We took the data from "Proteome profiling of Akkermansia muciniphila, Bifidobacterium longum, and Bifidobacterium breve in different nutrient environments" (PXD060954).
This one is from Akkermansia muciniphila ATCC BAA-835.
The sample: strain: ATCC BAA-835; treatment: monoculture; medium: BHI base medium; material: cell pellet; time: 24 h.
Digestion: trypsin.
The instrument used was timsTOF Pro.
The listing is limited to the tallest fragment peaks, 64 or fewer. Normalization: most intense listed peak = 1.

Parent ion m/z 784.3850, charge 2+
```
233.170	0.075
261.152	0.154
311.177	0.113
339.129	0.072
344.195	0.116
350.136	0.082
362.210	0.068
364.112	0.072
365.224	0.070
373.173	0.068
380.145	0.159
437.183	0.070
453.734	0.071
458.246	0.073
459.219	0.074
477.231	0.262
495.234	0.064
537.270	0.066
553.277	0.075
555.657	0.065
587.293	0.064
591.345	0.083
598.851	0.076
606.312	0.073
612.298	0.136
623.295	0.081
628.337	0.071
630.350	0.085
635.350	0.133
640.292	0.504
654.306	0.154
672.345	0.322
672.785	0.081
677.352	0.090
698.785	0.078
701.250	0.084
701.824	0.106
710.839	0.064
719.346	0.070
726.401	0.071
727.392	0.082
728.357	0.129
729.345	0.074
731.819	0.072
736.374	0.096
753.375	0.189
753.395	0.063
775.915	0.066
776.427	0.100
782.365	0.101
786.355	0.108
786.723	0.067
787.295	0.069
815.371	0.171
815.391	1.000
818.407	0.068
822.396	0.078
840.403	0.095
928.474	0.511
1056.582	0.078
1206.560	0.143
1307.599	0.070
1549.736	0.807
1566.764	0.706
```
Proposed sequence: FLTDYLSGDVYFK
How sure: 99%
Modifications: none | Formula: C76H106N14O22 | Matched intensity: 41% | Precursor neutral mass: 1566.755 Da | Order not fixed by the main ion series: G8-K13
Fragment matches:
| m/z | ion |
|---|---|
| 344.20 | b3-H2O |
| 362.21 | b3 |
| 380.15 | internal-TDY |
| 459.22 | b4-H2O |
| 477.23 | b4 |
| 537.27 | y9-H2O(2+) |
| 612.30 | a5 |
| 640.29 | b5 |
| 654.31 | y11(2+) |
| 710.84 | y12(2+) |
| 728.36 | y6 |
| 753.38 | b6 |
| 815.39 | y7 |
| 822.40 | b7-H2O |
| 840.40 | b7 |
| 928.47 | y8 |
| 1206.56 | y10 |
| 1307.60 | y11 |